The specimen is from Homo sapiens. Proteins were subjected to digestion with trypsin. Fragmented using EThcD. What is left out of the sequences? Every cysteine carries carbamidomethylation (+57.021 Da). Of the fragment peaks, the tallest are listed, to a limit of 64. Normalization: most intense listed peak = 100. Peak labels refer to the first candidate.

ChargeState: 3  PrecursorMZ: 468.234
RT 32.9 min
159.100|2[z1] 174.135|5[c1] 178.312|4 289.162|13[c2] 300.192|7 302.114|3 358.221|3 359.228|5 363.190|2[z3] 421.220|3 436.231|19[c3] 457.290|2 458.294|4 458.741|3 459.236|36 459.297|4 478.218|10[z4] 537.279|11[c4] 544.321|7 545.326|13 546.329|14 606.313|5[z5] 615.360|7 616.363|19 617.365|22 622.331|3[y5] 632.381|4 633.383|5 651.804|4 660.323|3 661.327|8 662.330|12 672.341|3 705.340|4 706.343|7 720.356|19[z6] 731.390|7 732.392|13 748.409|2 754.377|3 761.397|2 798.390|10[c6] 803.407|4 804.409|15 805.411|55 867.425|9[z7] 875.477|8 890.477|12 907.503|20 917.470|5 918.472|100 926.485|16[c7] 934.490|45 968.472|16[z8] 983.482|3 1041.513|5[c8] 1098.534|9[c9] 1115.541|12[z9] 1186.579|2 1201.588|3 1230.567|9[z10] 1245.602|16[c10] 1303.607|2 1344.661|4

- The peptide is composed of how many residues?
  Residues: 11.

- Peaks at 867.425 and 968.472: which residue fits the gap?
  The step is 101.047; threonine (T) has residue mass 101.048 and matches it.

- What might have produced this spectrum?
  * RDFTFNKDGFR (confidence 99%)

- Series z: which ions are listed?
  z1, z3, z4, z5, z6, z7, z8, z9 and z10.

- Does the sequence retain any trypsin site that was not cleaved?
  The enzyme failed to cut after R1 and K7, giving a count of 2.